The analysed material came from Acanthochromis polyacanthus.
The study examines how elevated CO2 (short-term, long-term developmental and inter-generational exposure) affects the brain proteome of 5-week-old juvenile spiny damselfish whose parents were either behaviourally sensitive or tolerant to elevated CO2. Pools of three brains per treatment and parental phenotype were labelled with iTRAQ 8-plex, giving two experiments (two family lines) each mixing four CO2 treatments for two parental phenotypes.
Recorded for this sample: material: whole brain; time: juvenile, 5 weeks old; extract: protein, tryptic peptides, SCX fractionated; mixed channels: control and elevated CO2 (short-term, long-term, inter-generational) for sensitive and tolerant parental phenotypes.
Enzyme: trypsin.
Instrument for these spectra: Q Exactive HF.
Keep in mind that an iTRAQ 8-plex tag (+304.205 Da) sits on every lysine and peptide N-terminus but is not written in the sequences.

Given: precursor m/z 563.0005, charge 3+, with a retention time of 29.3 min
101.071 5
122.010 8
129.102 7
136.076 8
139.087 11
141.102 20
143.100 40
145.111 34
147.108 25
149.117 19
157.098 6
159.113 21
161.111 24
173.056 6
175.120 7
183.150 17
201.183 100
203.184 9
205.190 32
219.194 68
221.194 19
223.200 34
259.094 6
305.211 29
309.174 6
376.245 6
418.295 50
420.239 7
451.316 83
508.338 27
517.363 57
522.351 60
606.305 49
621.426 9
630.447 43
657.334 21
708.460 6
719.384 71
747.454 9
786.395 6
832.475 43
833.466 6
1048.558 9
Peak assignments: 451.316 y1 +K | 522.351 y2 +A | 621.426 y3 +V | 708.460 y4 +S | 606.305 b3 +EGD | 719.384 b4 +L | 832.475 b5 +L | 1048.558 b7-H2O | 305.211 intact tag
Leading candidate: EGDLLFSVAK (near certain, 99%)
Modifications: only the fixed ones
Formula: C63[13C]14H127N17[15N]2O22
Theoretical neutral mass: 1685.9813 Da
Mass error: -1.0 ppm
Source protein: Eukaryotic translation initiation factor 3 subunit I (EIF3I, A0A3Q1EEP2)